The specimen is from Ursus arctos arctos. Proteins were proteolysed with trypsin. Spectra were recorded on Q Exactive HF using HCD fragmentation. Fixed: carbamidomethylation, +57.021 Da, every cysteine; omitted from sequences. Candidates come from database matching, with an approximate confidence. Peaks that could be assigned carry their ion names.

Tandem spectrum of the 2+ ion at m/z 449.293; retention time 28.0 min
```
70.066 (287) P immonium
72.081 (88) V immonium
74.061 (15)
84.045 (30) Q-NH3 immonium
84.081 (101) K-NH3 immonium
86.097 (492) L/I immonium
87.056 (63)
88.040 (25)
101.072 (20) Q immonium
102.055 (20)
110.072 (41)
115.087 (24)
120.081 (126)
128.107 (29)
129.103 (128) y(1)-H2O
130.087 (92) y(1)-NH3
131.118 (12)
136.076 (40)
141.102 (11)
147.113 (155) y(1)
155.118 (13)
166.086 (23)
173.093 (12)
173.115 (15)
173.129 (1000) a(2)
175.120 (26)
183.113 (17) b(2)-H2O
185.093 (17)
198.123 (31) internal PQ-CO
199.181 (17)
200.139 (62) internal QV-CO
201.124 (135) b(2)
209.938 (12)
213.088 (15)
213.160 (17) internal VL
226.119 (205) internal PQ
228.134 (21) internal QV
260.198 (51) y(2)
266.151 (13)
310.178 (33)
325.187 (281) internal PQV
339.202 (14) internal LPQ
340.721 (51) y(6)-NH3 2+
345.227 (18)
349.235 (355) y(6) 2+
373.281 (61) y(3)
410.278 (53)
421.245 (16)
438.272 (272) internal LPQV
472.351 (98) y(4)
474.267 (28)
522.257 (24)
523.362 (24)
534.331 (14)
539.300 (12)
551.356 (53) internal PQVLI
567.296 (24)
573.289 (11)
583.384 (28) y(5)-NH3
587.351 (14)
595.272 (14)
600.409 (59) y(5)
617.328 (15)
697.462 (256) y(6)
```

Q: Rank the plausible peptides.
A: SLPQVLIK
Confidence: 99%
Lower-ranked matches: none found

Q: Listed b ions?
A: b2.